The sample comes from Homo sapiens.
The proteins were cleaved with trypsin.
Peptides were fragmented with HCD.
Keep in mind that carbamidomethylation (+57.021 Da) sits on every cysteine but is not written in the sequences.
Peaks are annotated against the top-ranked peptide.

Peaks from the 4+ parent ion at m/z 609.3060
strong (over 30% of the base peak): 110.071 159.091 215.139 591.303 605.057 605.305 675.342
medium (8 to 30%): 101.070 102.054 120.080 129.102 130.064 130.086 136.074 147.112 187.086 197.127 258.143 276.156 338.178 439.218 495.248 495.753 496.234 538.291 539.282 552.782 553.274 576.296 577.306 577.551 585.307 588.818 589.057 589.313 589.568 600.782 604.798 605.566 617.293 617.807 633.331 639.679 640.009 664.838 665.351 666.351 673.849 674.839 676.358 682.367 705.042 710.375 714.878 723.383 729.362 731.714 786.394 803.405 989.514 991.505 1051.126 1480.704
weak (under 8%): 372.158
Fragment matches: y1 +K = 147.112, y2 +E = 276.156, y3 +Y = 439.218, y4 +V = 538.291, y5 +H = 675.342, y5^2 = 338.178, y6 +Q = 803.405, y7^2 +W = 495.248, y11^2 = 665.351, y15^3 = 639.679, y16^3 +Q = 682.367, b8^2 = 553.274, b10^2 +AG = 617.293, b11^2 +I = 673.849, b12^2 +V = 723.383, y1-H2O = 129.102, y1-NH3 = 130.086, y2-H2O = 258.143, y6-NH3 = 786.394, b3-H2O = 372.158, b11-H2O^2 = 664.838, b16-H2O^2 = 989.514, a1 = 102.054, a2 = 215.139, parent-H2O^4 = 604.798, parent-NH3^4 = 605.057, Q immonium = 101.070, H immonium = 110.071, F immonium = 120.080, Y immonium = 136.074, W immonium = 159.091, y7^2+i = 495.753, parent-NH3^4+i = 605.305, y15^3+i = 640.009
Matches:
1) EIM[Oxidation]QHRFFAGIVWQHVYEK 99%
Monoisotopic mass: 2433.2052 Da
Intensity explained: 67%
Source protein: RAC-alpha serine/threonine-protein kinase (AKT1, P31749)
Residues: 401-419
Species: Homo sapiens
Measured neutral mass: 2433.195 Da
Residues whose order the peaks leave open: E1-M3, H5-F8, A9-G10